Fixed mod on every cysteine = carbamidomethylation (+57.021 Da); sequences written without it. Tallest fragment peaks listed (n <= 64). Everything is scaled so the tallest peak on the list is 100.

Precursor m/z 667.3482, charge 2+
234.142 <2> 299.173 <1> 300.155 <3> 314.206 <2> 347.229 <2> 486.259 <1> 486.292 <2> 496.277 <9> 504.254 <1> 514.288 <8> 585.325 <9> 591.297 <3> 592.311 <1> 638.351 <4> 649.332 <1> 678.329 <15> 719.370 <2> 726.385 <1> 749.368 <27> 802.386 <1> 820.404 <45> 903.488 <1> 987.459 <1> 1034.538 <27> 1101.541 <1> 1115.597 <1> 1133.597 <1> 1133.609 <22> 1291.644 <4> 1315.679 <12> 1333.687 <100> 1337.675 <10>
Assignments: 234.142 y_2 | 347.229 y_3 | 591.297 y_5 | 678.329 y_6 | 749.368 y_7 | 820.404 y_8 | 1034.538 y_9 | 1133.609 y_10 | 300.155 b_3 | 514.288 b_4 | 585.325 b_5 | 987.459 b_9 | 802.386 y_8-H2O | 1115.597 y_10-H2O | 496.277 b_4-H2O | 638.351 b_6-H2O | 486.292 a_4 | 1333.687 precursor | 314.206 int(VK[hydroxyisobutyryl])
Sequence: EAVK[hydroxyisobutyryl]AASDELSK
Certainty: 90%
Formula: C56H96N14O23; Monoisotopic mass: 1332.6773 Da; Error: +3.4 ppm; Organism: Mus musculus; Measured neutral mass: 1332.682 Da; Residues the ladder does not order: E1-A2, D8-E9, S11-K12

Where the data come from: In terms of species, the sample is from Mus musculus. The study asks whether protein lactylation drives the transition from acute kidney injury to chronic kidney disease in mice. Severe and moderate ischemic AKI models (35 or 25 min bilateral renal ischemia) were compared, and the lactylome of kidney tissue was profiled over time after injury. Experimental condition: material: kidney. Proteolysis: trypsin. Data were collected on timsTOF Pro. Peaks come from MaxQuant's processed lists, in which most multiply charged fragments are given as 1+.